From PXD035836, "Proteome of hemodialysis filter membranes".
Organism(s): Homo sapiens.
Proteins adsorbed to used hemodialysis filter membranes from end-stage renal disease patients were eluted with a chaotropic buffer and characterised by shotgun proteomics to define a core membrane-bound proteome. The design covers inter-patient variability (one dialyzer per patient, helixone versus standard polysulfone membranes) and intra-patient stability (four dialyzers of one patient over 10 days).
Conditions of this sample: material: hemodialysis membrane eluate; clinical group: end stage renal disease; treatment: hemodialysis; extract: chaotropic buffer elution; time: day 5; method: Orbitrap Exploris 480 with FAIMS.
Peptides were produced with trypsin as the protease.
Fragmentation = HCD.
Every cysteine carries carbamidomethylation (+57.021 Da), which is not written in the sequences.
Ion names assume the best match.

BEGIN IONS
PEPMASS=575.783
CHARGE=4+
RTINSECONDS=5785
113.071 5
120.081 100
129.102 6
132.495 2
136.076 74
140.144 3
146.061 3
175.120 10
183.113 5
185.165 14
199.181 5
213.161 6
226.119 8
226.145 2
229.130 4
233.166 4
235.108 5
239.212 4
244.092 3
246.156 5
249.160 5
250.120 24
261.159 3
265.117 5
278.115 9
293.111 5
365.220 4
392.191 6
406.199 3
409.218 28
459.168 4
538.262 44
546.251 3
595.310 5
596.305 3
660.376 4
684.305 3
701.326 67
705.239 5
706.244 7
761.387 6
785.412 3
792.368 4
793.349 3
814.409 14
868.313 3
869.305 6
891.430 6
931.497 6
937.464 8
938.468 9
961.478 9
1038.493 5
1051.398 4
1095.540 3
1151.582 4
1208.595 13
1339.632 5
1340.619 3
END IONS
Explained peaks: y1 +R 175.120, y2 +A 246.156, y3 +Y 409.218, y4 +E 538.262, y5 +Y 701.326, y6 +L 814.409, y7 +F 961.478, b2 +NY 278.115, b8 891.430, b9 +F 1038.493, b10 +L 1151.582, b11 +G 1208.595, b12 +M 1339.632, y2-NH3 229.130, y3-NH3 392.191, y5-NH3 684.305, a2 250.120, FL-CO internal 233.166, YA internal 235.108, FL internal 261.159, YE-CO internal 265.117, YE internal 293.111, LYE internal 406.199, imm(F) 120.081, imm(Y) 136.076
Best candidate: NYAEAKDVFLGMFLYEYAR, 0.99
Chemical formula: C108H154N24O30S
Theoretical neutral mass: 2299.0983 Da
Source protein: Albumin (ALB, P02768)
Residues: 342-360
Organism: Homo sapiens
Residues the ladder does not order: N1-Y2, A3-V8